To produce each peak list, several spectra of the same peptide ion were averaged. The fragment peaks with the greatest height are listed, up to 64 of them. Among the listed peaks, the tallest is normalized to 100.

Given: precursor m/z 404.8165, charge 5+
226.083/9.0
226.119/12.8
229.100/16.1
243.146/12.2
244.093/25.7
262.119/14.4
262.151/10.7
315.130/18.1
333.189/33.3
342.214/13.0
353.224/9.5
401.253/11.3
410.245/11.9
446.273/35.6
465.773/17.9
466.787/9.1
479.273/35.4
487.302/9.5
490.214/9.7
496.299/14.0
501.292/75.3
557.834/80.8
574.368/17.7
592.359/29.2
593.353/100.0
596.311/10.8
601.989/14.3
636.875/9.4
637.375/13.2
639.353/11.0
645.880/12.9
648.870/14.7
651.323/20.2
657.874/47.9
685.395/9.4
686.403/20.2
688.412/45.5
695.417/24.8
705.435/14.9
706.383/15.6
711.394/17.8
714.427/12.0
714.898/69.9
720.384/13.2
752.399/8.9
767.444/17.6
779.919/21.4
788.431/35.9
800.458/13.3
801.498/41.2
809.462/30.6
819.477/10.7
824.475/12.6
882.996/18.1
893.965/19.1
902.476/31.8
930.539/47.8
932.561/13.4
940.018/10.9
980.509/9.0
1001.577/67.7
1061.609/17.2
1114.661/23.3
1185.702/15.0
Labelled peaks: 226.083 -> internal NE-H2O, 243.146 -> internal NK, 244.093 -> internal NE, 262.119 -> internal FN, 262.151 -> y2+, 315.130 -> internal NEA, 333.189 -> y3+, 401.253 -> y7++, 446.273 -> y4+, 465.773 -> y8++, 501.292 -> y9++, 557.834 -> y10++, 574.368 -> y5+, 593.353 -> y11++, 648.870 -> y12-H2O++, 657.874 -> y12++, 688.412 -> y6+, 706.383 -> y13-NH3++, 714.898 -> y13++, 779.919 -> y14-NH3++, 788.431 -> y14++, 801.498 -> y7+, 930.539 -> y8+, 1001.577 -> y9+, 1114.661 -> y10+, 1185.702 -> y11+
Hits:
1. TVPM(+15.99)FNEALAELNKIASR [very strong, 99%]
Modified residues: oxidation on M4
Elemental formula: C88H146N24O28S
Monoisotopic mass: 2019.0459 Da
Explained intensity: 61%
Source protein: Small ribosomal subunit protein uS2 (rpsB, P0A7V0)
Protein positions: 46-63
Species: Escherichia coli

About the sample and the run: organism=Escherichia coli. Fragmentation was done with HCD.